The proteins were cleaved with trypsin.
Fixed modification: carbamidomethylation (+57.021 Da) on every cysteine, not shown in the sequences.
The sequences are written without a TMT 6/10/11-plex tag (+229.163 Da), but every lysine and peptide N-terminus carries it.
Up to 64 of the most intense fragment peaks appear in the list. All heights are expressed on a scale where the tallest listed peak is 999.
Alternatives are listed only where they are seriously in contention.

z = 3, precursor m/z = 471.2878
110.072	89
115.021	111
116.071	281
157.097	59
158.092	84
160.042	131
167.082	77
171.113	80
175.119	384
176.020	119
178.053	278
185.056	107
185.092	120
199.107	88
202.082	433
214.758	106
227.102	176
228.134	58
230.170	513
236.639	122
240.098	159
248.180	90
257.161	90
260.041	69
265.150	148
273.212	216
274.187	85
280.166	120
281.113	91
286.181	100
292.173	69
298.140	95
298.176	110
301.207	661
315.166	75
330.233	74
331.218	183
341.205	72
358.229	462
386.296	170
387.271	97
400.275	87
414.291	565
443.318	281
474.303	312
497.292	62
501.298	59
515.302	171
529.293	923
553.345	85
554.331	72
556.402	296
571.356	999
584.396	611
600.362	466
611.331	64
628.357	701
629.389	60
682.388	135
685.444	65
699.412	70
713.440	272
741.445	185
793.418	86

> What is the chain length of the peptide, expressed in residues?
Length: 11 residues.

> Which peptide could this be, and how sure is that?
{"AIGIEQPSLVR": 0.99}

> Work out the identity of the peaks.
157.097: int. PS-CO
158.092: y1-NH3
167.082: int. PS-H2O
171.113: int. IG
175.119: y1
185.092: int. PS
230.170: intact tag
257.161: y2-NH3
273.212: a1
274.187: y2
280.166: int. PSL-H2O
286.181: y5++
298.176: int. PSL
301.207: b1
341.205: y6-H2O++
386.296: a2
387.271: y3
414.291: b2
443.318: a3
474.303: y4
553.345: y5-H2O
554.331: y5-NH3
556.402: a4
571.356: y5
584.396: b4
682.388: y6-NH3
685.444: a5
699.412: y6
713.440: b5

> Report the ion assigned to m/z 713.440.
m/z: 713.440 | Ion: b5 | Description: the first 5 residues (AIGIE), charge 1+